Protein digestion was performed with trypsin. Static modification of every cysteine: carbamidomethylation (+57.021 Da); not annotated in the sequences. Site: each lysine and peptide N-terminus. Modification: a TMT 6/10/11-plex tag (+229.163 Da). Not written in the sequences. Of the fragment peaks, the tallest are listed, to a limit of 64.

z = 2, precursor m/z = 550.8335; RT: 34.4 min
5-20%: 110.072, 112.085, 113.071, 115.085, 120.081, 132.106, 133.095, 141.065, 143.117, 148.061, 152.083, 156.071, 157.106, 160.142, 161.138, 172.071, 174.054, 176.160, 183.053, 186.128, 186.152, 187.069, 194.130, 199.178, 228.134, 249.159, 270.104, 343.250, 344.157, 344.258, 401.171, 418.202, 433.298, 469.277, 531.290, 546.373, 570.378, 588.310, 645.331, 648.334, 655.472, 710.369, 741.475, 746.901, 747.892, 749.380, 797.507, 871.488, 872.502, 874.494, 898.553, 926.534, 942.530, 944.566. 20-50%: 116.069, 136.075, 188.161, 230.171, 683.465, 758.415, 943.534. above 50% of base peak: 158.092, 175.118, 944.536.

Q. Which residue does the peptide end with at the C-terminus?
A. Arginine, written R.

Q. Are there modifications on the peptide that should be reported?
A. No modifications to list.

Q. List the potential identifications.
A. LIGGLGGER
Confidence: secure, 99%
Other contenders: nothing close

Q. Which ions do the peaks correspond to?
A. 158.092: y1-NH3 | 175.118: y1 | 228.134: internal IGG | 230.171: tag ion | 343.250: b1 | 344.157: y3-NH3 | 401.171: y4-NH3 | 418.202: y4 | 531.290: y5 | 570.378: b4 | 588.310: y6 | 645.331: y7 | 655.472: a5 | 683.465: b5 | 758.415: y8 | 797.507: b7 | 898.553: a8 | 926.534: b8

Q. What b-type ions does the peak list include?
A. b1, b4, b5, b7 and b8.